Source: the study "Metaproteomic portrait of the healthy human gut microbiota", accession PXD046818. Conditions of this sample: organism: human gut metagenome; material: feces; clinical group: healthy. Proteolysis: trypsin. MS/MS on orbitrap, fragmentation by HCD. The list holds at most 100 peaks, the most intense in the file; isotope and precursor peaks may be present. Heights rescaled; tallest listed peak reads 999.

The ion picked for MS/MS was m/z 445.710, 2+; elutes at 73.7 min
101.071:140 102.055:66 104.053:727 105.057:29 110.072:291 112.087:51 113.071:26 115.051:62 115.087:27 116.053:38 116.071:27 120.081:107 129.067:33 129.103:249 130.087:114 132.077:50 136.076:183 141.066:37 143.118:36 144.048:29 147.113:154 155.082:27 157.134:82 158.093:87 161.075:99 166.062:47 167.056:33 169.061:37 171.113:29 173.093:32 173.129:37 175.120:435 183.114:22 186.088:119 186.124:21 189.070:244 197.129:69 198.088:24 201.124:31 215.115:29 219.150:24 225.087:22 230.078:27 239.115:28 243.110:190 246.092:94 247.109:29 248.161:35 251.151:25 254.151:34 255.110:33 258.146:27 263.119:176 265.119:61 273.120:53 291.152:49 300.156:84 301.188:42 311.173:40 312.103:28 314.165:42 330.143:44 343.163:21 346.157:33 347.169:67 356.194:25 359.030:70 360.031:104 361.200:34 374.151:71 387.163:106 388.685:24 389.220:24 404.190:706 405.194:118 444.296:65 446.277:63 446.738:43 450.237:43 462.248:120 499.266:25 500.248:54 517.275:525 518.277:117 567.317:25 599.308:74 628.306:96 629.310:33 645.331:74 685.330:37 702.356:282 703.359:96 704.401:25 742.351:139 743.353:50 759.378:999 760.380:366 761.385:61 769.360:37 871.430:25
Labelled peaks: y1 +R at 175.120 | y3 +GD at 347.169 | y4 +G at 404.190 | y5 +L at 517.275 | y6 +Q at 645.331 | y7 +G at 702.356 | y8 +G at 759.378 | b2 +MG at 189.070 | b3 +G at 246.092 | b4 +Q at 374.151 | y1-17 at 158.093 | y2-17 at 273.120 | y3-17 at 330.143 | y4-17 at 387.163 | y5-18 at 499.266 | y5-17 at 500.248 | y6-17 at 628.306 | y6-18^2+ at 314.165 | y7-17 at 685.330 | y8-17 at 742.351 | a2 at 161.075 | a4 at 346.157 | GG internal at 115.051 | LG-28 internal at 143.118 | LG internal at 171.113 | GQ internal at 186.088 | GGD internal at 230.078 | GGQ internal at 243.110 | LGGD internal at 343.163 | GGQL internal at 356.194 | Q immonium at 101.071 | M immonium at 104.053 | R-17 immonium at 112.087 | M immonium isotope at 105.057 | y4 isotope at 405.194 | y5 isotope at 518.277 | y6-17 isotope at 629.310 | y7 isotope at 703.359 | y8-17 isotope at 743.353 | y8 isotope at 760.380 | y8 2nd isotope at 761.385
ID: MGGQLGGDR
ID confidence: 99%
Also possible: nothing close
PTMs: none | Matched intensity: 66% | Bonds covered: 7 of 8 | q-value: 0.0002 | Neutral mass: 889.405 Da